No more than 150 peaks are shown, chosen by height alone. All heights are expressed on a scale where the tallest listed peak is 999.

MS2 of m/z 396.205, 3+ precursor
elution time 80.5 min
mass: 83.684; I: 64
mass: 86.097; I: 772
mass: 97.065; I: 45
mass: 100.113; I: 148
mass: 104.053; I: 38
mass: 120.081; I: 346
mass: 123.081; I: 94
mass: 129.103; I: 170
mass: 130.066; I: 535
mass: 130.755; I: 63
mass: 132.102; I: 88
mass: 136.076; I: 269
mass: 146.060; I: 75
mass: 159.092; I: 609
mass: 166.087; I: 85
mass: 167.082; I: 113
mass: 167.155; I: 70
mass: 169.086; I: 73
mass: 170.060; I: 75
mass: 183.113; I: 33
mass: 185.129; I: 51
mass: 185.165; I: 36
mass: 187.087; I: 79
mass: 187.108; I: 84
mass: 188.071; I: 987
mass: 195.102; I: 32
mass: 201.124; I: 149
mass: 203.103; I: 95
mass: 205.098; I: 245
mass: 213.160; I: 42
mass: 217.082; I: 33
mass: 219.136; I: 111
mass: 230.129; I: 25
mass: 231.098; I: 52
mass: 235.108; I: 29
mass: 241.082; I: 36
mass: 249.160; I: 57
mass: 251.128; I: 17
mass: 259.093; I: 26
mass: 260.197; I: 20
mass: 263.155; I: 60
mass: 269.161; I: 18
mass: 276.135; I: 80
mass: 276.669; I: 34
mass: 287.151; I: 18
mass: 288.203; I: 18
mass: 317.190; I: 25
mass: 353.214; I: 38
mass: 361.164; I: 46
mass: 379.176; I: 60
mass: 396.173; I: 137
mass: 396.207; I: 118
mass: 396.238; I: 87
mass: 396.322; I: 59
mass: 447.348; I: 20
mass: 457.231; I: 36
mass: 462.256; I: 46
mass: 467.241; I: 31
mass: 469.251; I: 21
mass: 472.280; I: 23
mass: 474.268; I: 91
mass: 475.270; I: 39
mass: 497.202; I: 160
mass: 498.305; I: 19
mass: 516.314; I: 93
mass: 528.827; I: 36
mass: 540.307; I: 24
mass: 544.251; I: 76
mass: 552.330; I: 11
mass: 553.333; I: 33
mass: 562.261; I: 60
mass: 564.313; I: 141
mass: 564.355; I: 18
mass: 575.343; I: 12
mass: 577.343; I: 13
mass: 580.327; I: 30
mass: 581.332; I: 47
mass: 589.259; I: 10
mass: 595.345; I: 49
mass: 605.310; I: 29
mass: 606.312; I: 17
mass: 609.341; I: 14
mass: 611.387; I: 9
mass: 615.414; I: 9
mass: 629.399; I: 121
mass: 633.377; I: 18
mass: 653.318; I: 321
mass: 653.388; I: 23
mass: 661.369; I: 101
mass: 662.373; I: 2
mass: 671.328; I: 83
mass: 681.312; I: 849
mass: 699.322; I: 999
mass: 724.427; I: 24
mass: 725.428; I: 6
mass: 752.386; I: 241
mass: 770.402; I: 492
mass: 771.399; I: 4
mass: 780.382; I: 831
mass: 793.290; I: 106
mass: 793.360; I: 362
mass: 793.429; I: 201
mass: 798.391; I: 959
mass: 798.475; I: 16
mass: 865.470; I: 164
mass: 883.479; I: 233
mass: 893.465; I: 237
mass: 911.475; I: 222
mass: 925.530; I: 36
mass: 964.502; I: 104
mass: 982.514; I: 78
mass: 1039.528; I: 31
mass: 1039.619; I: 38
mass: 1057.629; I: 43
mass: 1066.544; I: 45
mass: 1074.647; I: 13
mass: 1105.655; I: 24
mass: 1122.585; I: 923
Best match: EEFRHVIAW
Probability correct: 0.99
Mods: none; Chemical formula: C56H79N15O14; Calculated mass: 1185.5931 Da; Share of listed intensity explained: 49%; Neutral mass: 1185.593 Da; Order not shown by the fragments: F3-R4
Matched peaks:
immonium L/I 86.097
immonium F 120.081
immonium W 159.092
int. IA 185.129
int. VI-CO 185.165
y1-H2O 187.087
y1 205.098
int. VI 213.160
a2 231.098
b2-H2O 241.082
b2 259.093
y2 276.135
precursor 3+ 396.207
int. FRHV 540.307
b4-H2O 544.251
b4 562.261
a5 671.328
b5-H2O 681.312
b5 699.322
a6 770.402
a6 iso1 771.399
b6-H2O 780.382
b6 798.391
a7 883.479
b7-H2O 893.465
b7 911.475
b8-H2O 964.502
b8 982.514

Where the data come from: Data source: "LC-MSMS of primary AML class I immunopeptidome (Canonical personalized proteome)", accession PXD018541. Sampled organism(s): Homo sapiens. Recorded for this sample: material: xenograft tumor from NSG mouse; clinical group: acute myeloid leukemia; extract: MHC class I peptides. Protease: none. Spectra were acquired on Q Exactive HF.